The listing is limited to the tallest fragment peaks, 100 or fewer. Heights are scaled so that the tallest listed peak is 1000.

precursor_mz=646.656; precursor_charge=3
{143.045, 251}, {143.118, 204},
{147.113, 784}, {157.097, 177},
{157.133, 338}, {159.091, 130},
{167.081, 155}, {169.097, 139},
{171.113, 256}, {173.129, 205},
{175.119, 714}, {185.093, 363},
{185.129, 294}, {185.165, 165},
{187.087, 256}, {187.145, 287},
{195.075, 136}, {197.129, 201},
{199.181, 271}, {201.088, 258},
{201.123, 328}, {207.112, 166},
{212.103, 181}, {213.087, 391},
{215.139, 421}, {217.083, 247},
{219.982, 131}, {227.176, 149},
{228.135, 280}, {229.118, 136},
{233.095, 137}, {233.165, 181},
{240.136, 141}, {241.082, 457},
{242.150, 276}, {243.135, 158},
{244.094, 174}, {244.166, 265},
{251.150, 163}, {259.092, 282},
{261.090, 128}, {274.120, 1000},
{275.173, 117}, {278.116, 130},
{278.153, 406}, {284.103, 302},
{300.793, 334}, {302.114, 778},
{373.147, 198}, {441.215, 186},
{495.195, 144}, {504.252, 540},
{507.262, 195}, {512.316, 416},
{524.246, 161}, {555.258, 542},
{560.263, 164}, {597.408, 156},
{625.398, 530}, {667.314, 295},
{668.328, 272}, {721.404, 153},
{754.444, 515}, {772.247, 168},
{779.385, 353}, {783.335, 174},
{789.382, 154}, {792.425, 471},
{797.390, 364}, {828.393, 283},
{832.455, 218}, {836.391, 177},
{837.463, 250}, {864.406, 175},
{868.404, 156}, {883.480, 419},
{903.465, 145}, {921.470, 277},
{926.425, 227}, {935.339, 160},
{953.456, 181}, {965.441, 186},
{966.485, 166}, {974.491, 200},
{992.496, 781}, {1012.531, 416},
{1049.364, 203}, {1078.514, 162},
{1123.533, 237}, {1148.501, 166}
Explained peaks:
y(1)+ 147.113
y(2)+ 278.153
y(3)+ 441.215
b(4)+ 512.316
y(4)+ 555.258
a(5)+ 597.408
b(5)+ 625.398
b(6)+ 754.444
y(6)-H2O+ 779.385
y(6)+ 797.390
b(7)+ 883.480
y(7)+ 926.425
b(8)+ 1012.531
Match: IREIIEEEEEINYMK, probability 0.99
PTMs: none
Intensity explained: 21%
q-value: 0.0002
From protein: Iodotyrosine deiodinase 1 (Iyd, Q5BK17)
Species: Rattus norvegicus
Precursor neutral mass: 1936.946 Da
Order not fixed by the main ion series: I1-I4, E10-I11

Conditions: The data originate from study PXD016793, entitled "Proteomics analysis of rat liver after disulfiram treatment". Sample from Rattus norvegicus. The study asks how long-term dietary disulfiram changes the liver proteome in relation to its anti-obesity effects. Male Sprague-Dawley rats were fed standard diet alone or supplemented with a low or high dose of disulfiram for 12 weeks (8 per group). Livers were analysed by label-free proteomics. Recorded for this sample: strain: Sprague-Dawley; material: liver; treatment: disulfiram; dose: 100 mg/kg body weight; medium: standard diet; time: 12 weeks. Proteolysis: trypsin. Mass spectrometer Q Exactive, fragmentation HCD.